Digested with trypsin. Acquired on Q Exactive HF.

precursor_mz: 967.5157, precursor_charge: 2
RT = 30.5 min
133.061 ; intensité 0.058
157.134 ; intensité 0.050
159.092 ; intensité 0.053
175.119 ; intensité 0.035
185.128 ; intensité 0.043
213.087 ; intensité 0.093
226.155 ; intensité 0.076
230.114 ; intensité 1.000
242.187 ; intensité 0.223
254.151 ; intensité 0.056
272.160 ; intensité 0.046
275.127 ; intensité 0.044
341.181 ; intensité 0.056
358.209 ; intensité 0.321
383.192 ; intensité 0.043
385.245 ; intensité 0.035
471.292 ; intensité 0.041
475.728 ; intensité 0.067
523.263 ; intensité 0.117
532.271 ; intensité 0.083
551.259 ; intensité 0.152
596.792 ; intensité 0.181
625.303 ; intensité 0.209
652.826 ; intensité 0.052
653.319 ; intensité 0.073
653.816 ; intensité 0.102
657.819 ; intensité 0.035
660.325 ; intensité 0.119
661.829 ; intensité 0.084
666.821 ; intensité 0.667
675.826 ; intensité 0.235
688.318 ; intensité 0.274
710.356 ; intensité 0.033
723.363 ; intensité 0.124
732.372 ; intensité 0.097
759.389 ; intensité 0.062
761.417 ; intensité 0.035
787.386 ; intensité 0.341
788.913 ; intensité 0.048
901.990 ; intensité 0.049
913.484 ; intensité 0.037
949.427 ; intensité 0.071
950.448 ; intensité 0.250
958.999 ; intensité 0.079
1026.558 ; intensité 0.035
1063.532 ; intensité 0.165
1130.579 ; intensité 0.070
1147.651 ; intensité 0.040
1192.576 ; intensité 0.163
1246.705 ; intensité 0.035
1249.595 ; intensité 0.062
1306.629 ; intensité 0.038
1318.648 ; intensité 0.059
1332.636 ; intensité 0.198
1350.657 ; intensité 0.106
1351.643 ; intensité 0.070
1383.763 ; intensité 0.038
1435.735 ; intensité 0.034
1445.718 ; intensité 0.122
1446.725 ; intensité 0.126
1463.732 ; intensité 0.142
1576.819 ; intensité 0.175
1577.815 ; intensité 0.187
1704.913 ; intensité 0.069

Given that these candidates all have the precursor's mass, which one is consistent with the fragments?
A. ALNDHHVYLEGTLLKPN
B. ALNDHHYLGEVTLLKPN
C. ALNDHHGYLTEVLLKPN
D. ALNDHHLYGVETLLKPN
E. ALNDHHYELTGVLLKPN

ALNDHHVYLEGTLLKPN, choice A. Number of matched b and y ions: 25 for A, 18 for B, 16 for C, 18 for D and 16 for E.

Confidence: 99%
Assignments: y1 133.061 | y2 230.114 | y3 358.209 | y4 471.292 | y11 1246.705 | y12 1383.763 | b2 185.128 | b5 551.259 | b6 688.318 | b7 787.386 | b8 950.448 | b8++ 475.728 | b9 1063.532 | b9++ 532.271 | b10 1192.576 | b10++ 596.792 | b11 1249.595 | b11++ 625.303 | b12 1350.657 | b12++ 675.826 | b13 1463.732 | b13++ 732.372 | b14 1576.819 | b14++ 788.913 | b15 1704.913 | y2-NH3 213.087 | y3-NH3 341.181 | b9-H2O++ 523.263 | b12-H2O 1332.636 | b12-H2O++ 666.821 | b13-H2O 1445.718 | b13-H2O++ 723.363 | a2 157.134 | a6 660.325 | a7 759.389 | a13 1435.735 | p-NH3++ 958.999 | internal-KP 226.155 | internal-LK 242.187 | internal-GTL-H2O 254.151 | internal-GTL 272.160 | internal-HH 275.127 | internal-GTLL 385.245 | b13-H2O isotope 1446.725 | b14 isotope 1577.815